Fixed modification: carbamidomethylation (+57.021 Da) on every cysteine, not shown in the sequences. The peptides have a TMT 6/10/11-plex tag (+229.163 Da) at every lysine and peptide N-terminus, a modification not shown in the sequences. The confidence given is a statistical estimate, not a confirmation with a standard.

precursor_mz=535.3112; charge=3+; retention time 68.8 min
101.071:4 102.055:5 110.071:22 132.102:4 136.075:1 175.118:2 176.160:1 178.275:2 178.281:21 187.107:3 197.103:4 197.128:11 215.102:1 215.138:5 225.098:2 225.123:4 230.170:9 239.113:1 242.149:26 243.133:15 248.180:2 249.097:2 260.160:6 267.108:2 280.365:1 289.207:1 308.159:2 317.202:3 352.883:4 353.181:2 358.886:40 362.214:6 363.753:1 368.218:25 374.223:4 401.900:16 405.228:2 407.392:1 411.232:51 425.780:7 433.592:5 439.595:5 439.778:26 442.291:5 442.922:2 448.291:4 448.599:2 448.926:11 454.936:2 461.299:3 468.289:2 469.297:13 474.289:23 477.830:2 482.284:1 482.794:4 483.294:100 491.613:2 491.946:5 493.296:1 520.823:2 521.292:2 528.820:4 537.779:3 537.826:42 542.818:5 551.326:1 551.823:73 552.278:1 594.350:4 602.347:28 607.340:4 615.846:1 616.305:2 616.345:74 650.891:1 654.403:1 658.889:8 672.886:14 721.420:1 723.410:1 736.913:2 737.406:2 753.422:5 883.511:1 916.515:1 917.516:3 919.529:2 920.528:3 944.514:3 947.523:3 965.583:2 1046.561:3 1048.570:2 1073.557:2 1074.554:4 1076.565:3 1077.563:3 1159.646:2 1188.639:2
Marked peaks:
132.102	y1 +L
260.160	y2 +Q
317.202	b1 +S
374.223	b2 +G
521.292	b3 +F
439.778	b4++ +K
965.583	b5 +S
483.294	b5++
551.823	b6++ +H
616.345	b7++ +E
672.886	b8++ +L
736.913	b9++ +Q
242.149	y2-H2O
243.133	y2-NH3
474.289	b5-H2O++
542.818	b6-H2O++
607.340	b7-H2O++
289.207	a1
493.296	a3
197.103	internal SH-CO
225.098	internal SH
239.113	internal HE-CO
249.097	internal HE-H2O
267.108	internal HE
101.071	Imm-Q
102.055	Imm-E
110.071	Imm-H
230.170	intact tag
Sequence: SGFKSHELQL (confidence 0.99)
Mods: only the fixed ones; Precursor error: -1.1 ppm; Bond coverage: 9 of 9; Observed mass: 1602.912 Da; Specificity: one end was not made by the enzyme

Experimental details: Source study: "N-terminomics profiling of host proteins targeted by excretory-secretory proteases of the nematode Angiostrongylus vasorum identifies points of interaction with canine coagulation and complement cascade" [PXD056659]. The study covers Canis lupus familiaris and Angiostrongylus vasorum. Sample details: material: serum; health: healthy; tmt channels: Angiostrongylus vasorum ESP-treated and PBS control, 5 dogs each; extract: post-polymer N-terminal peptides (TAILS). Protease for the digest: trypsin. Instrument used: Orbitrap Fusion Lumos. Fragmentation used: HCD.